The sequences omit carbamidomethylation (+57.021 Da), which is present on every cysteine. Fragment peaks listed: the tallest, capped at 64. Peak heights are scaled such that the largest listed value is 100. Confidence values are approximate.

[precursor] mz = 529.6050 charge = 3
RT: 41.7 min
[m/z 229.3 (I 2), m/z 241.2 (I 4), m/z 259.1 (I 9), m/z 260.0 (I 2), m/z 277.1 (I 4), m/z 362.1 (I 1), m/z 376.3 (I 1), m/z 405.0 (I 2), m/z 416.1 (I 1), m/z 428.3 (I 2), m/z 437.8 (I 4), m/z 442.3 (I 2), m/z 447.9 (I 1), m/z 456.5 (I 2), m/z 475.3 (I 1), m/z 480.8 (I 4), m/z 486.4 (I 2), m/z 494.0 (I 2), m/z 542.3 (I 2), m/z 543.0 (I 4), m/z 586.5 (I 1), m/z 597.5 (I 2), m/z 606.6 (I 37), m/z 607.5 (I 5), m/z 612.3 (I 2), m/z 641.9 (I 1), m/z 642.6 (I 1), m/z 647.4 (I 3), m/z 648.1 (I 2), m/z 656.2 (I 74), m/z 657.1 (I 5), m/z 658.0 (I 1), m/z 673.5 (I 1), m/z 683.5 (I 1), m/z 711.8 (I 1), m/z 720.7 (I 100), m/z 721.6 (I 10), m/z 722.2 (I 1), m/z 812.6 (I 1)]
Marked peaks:
277.1: y2 +EE
606.6: b13²⁺
656.2: b14²⁺ +V
437.8: b14³⁺
720.7: b15²⁺ +E
480.8: b15³⁺
259.1: y2-H2O
Proposed sequence: AKKAAAAAAEEAQVEE
Match confidence: 0.90
PTMs: none
Formula: C66H111N19O26
Theoretical neutral mass: 1585.7948 Da
Error: -1.0 ppm
Share of listed intensity explained: 77%
Backbone bonds with an ion: 3 of 15
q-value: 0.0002
Protein match: Small ribosomal subunit protein uS2A (rps001, Q9Y7L8)
Residues: 218-233
Residues whose order the peaks leave open: A1-Q13

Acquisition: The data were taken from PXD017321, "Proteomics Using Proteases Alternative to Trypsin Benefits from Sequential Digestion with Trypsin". The sample was taken from Schizosaccharomyces pombe OY26. Sample details: strain: oy26; material: whole cell lysate; extract: in-gel digest with GluC. Protein digestion was performed with Glu-C. The spectra come from LTQ Orbitrap Elite, and fragmentation was by CID. Fragment tolerance: 0.5 m/z.